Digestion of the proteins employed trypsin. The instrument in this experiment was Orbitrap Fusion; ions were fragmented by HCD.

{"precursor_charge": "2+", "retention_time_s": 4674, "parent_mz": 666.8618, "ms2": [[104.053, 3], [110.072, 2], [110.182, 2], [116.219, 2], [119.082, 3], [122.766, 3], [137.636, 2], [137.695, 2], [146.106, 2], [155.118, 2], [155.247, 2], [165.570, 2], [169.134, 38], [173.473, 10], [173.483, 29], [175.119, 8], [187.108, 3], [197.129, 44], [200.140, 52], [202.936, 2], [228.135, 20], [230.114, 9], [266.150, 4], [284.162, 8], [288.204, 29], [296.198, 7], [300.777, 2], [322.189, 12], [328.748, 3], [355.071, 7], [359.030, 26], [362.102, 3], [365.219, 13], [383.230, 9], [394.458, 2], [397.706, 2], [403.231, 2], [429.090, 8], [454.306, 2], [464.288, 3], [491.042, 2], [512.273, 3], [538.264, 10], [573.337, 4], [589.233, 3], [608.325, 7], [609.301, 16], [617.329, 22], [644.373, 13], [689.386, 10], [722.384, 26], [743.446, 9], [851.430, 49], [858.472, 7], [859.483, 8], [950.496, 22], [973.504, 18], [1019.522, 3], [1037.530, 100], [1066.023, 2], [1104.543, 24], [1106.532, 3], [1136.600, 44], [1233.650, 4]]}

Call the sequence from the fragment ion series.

The precursor, m/z 666.8618 with charge state 2+, has neutral mass 1331.709 Da.

Take water plus a proton (19.018) as the start and read the y series from the C-terminus:
y1 175.119: +156.101 = R
y2 322.189: +147.070 = F
y4 538.264: +216.075 = a gap that could be D + T, or E + S
y5 609.301: +71.037 = A
y6 722.384: +113.083 = L/I
y7 851.430: +129.046 = E
y8 950.496: +99.066 = V
y9 1037.530: +87.034 = S
y10 1136.600: +99.070 = V
y11 1233.650: +97.050 = P
The gap from the last y ion to the whole peptide (MH+) is 99.07, which corresponds to V

From the N-terminus, the b series, with one proton (1.007) as its origin:
b2 197.129: +196.122 = a gap that could be P + V
b3 296.198: +99.069 = V
b4 383.230: +87.032 = S

Partial sequence: VPVSVELA[216.075 Da]FR. L = Leu or Ile.

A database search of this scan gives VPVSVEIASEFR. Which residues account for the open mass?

216.075 Da is SE, whose residues add up to 216.075.
Its calculated mass is 1331.709 Da, and the precursor gives 1331.709.

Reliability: firm, 99%
Ion assignments: 169.134 is a2, 175.119 is y1, 187.108 is int VS, 197.129 is b2, 266.150 is int PVS-H2O, 284.162 is int PVS, 296.198 is b3, 322.189 is y2, 365.219 is b4-H2O, 383.230 is b4, 464.288 is b5-H2O, 512.273 is int PVSVE, 538.264 is y4, 608.325 is y11-H2O^2, 609.301 is y5, 617.329 is y11^2, 722.384 is y6, 851.430 is y7, 950.496 is y8, 1019.522 is y9-H2O, 1037.530 is y9, 1136.600 is y10, 1233.650 is y11